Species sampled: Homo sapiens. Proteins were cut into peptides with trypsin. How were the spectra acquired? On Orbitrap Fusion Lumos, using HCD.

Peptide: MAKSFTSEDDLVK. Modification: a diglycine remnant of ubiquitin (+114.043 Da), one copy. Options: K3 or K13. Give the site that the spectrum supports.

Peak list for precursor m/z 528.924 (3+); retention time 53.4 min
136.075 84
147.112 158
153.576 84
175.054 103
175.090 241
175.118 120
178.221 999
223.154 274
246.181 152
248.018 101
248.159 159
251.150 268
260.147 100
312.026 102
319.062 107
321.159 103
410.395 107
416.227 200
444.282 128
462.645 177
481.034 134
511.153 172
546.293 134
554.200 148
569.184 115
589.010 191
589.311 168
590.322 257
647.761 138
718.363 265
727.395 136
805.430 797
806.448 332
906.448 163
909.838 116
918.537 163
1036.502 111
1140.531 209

The site is K3, and the peptide is written MAK(gg)SFTSEDDLVK. K3 fits y5 at 589.311, y8 at 906.448 and y10 at 1140.531; the alternative, K13, fails to.

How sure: 99%
Peak labels: 147.112 (y1); 175.090 (a2); 246.181 (y2); 589.311 (y5); 718.363 (y6); 906.448 (y8); 1036.502 (y9-NH3); 1140.531 (y10)